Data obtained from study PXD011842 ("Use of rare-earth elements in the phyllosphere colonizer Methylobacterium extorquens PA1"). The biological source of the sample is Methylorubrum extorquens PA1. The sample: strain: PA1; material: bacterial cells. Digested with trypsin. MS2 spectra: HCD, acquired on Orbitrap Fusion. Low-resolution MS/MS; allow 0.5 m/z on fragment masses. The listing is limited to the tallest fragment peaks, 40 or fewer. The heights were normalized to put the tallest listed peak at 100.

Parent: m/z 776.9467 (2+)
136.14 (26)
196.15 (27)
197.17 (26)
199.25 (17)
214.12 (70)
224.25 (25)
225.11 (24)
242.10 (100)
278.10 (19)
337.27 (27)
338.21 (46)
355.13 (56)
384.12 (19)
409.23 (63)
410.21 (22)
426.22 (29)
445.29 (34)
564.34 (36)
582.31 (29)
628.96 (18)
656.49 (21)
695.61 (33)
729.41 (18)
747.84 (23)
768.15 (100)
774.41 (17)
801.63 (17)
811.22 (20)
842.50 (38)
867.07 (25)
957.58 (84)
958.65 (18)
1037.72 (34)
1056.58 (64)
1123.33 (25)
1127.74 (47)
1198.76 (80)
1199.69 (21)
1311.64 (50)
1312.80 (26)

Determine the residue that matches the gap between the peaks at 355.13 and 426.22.
The step is 71.09; alanine (A) has residue mass 71.04 and matches it.

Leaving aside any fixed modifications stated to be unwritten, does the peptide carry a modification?
No reportable modification.

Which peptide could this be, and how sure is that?
QLIAAVDFLHGIQK
Certainty: 0.99
Alternatives: none in contention

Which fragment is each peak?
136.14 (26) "unknown"
196.15 (27) "unknown"
197.17 (26) "unknown"
199.25 (17) "unknown"
214.12 (70) "a2"
224.25 (25) "b2-H2O"
225.11 (24) "unknown"
242.10 (100) "b2"
278.10 (19) "unknown"
337.27 (27) "b3-H2O"
338.21 (46) "b3-NH3"
355.13 (56) "b3"
384.12 (19) "unknown"
409.23 (63) "b4-NH3"
410.21 (22) "b4-NH3 iso1"
426.22 (29) "b4"
445.29 (34) "y4"
564.34 (36) "y5-H2O or y10++"
582.31 (29) "y5"
628.96 (18) "unknown"
656.49 (21) "y12++"
695.61 (33) "y6"
729.41 (18) "unknown"
747.84 (23) "unknown"
768.15 (100) "precursor-H2O++"
774.41 (17) "unknown"
801.63 (17) "unknown"
811.22 (20) "unknown"
842.50 (38) "y7"
867.07 (25) "unknown"
957.58 (84) "y8"
958.65 (18) "y8 iso1"
1037.72 (34) "unknown"
1056.58 (64) "y9"
1123.33 (25) "unknown"
1127.74 (47) "y10"
1198.76 (80) "y11"
1199.69 (21) "y11 iso1"
1311.64 (50) "y12"
1312.80 (26) "y12 iso1"

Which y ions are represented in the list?
y4, y5, y6, y7, y8, y9, y10, y11 and y12.